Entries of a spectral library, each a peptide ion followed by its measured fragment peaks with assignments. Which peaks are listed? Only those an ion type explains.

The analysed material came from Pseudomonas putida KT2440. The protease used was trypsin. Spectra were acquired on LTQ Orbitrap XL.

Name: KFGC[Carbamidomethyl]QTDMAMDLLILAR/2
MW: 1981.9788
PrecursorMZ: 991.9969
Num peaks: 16
175.1188 40 y1
359.2406 47 y3
472.3260 10 y4
698.4893 85 y6
837.3526 53 b7
944.5541 23 y8
982.9905 33 parent-H2O++
983.4861 100 parent-NH3++
1015.5989 61 y9
1146.6421 74 y10
1261.6658 60 y11
1285.4860 11 b11
1362.7085 78 y12
1490.7611 22 y13
1707.8236 61 y15
1854.9048 10 y16
Est. probability: 0.99